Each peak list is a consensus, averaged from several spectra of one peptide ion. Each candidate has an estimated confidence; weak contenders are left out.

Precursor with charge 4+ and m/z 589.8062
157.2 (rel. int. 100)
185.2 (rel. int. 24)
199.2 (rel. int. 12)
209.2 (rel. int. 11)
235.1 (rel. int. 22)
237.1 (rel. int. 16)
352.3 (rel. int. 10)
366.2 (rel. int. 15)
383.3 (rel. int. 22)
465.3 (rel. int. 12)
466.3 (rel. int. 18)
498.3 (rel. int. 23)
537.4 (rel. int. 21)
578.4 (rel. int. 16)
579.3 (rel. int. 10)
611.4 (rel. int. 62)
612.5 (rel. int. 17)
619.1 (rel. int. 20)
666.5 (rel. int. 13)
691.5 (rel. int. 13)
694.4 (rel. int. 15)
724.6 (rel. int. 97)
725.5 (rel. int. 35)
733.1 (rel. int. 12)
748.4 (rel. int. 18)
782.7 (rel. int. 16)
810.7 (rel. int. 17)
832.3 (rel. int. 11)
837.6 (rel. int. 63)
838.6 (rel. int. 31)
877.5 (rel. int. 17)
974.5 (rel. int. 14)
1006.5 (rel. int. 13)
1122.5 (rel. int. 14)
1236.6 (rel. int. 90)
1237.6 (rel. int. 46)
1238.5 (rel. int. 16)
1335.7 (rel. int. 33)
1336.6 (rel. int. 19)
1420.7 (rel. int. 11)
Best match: AIDFSRLEEEDDVLLLDHVK
Match probability: 0.90
Theoretical neutral mass: 2355.1958 Da
Bonds covered: 7 of 19
Residues whose order the peaks leave open: A1-I2, D3-D12, H18-K20
Peak labels:
ion	m/z
a(2)+	157.2
y(6)+	724.6
y(7)+	837.6
y(5)+	611.4
y(6)+ isotope	725.5
y(7)+ isotope	838.6
b(2)+	185.2
y(4)+	498.3
y(3)+	383.3
y(5)+ isotope	612.5
y(3)-NH3+	366.2
b(12)+	1420.7

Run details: The specimen is from Zea mays. MS2 fragmentation method: HCD. Low-resolution MS/MS; allow 0.5 m/z on fragment masses.